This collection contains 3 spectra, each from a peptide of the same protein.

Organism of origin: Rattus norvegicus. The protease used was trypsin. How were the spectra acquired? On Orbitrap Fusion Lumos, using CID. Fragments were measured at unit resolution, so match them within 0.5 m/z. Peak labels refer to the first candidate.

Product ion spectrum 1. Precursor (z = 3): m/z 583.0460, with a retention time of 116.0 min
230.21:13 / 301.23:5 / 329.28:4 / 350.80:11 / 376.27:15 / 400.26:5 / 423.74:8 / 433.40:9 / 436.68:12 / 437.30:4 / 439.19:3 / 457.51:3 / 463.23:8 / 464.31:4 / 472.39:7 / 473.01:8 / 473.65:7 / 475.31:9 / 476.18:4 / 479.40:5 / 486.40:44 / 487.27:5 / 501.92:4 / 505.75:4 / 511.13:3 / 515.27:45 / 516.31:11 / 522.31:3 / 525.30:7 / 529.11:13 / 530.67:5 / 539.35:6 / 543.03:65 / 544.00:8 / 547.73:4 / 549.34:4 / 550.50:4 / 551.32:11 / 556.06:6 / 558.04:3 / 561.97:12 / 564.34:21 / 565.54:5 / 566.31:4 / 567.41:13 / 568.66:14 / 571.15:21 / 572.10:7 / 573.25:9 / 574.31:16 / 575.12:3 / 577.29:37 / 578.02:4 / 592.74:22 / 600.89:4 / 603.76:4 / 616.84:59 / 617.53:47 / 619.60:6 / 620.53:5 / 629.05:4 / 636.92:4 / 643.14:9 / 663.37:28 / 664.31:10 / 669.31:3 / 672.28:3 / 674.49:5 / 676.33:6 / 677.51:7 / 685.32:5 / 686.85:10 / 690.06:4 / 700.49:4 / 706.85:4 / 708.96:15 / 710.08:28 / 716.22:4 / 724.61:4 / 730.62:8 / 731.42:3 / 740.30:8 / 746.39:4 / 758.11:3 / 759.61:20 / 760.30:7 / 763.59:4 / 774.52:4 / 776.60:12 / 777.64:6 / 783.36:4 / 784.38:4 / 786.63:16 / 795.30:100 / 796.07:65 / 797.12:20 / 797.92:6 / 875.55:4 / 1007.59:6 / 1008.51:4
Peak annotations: 376.27 y1, 463.23 y2, 564.34 y3, 663.37 y4, 776.60 y5, 875.55 y6, 616.84 y7^2, 674.49 y8^2, 710.08 y9^2, 329.28 b1, 400.26 b2, 515.27 b3, 436.68 b4^2, 486.40 b5^2, 543.03 b6^2, 592.74 b7^2, 643.14 b8^2, 686.85 b9^2, 301.23 a1, 577.29 precursor-H2O^3, 516.31 b3+i, 565.54 y3+i, 664.31 y4+i, 777.64 y5+i
Peptide call: (tmt)-VADK(tmt)VIVTSK(tmt) [99%]

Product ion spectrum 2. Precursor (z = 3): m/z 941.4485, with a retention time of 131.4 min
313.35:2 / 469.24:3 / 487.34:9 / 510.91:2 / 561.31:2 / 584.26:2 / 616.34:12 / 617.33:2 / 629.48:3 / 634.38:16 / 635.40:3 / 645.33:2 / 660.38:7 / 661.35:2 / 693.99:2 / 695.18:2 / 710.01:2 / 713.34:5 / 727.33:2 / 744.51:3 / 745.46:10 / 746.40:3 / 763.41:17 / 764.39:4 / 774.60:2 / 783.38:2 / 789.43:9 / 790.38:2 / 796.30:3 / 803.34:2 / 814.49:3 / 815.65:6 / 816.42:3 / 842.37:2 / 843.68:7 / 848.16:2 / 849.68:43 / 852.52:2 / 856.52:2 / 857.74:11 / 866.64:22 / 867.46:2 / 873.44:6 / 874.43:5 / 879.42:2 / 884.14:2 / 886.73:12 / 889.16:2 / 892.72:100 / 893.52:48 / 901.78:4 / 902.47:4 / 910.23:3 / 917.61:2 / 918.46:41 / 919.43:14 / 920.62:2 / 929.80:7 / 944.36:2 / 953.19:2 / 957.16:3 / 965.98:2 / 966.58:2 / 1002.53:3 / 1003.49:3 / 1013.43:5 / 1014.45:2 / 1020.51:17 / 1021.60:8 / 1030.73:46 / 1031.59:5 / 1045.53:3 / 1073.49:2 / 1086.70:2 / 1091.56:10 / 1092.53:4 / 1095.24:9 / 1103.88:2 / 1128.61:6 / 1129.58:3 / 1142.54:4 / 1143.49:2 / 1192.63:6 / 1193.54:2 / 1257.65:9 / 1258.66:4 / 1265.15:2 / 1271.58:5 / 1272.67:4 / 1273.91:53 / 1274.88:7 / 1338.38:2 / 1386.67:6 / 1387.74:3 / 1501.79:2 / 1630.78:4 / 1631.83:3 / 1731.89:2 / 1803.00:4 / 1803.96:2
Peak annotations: 634.38 y3, 763.41 y4, 1020.51 y6, 1091.56 y7, 1192.63 y8, 561.31 b3, 660.38 b4, 789.43 b5, 918.46 b6, 1128.61 b8, 1257.65 b9, 1386.67 b10, 1501.79 b11, 1630.78 b12, 1731.89 b13, 866.64 b13^2, 1803.00 b14, 965.98 b15^2, 1030.73 b16^2, 1095.24 b17^2, 1273.91 b18^2, 1338.38 b19^2, 616.34 y3-H2O, 745.46 y4-H2O, 1002.53 y6-H2O, 857.74 b13-H2O^2, 635.40 y3+i, 661.35 b4+i, 764.39 y4+i, 790.38 b5+i, 919.43 b6+i, 1021.60 y6+i, 1092.53 y7+i, 1129.58 b8+i, 1193.54 y8+i, 1258.66 b9+i, 1387.74 b10+i, 1631.83 b12+i, 1803.96 b14+i
Peptide call: (tmt)-TETVEEPLEEDETAQEEK(tmt)EE [99%]

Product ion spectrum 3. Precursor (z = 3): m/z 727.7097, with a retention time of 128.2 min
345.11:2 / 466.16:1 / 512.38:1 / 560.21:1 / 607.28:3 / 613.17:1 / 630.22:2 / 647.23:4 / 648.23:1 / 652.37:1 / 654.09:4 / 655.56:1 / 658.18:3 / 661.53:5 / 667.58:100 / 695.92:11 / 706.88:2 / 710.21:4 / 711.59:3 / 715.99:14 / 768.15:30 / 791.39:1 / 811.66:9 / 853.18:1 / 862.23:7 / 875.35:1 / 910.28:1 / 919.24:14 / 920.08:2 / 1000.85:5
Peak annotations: 345.11 y2, 647.23 y5, 695.92 y10^2, 654.09 b8^2, 711.59 b9^2, 768.15 b10^2, 811.66 b11^2, 862.23 b12^2, 919.24 b13^2, 1000.85 b14^2, 648.23 y5+i
Peptide call: (tmt)-AQAYQTGK(tmt)DISTNYY [99%]

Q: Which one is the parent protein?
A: Endoplasmin (Hsp90b1, Q66HD0).

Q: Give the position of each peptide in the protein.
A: VADKVIVTSK (205-214), TETVEEPLEEDETAQEEKEE (286-305), AQAYQTGKDISTNYY (664-678).

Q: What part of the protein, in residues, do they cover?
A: 45 of 804 residues, which is 6%.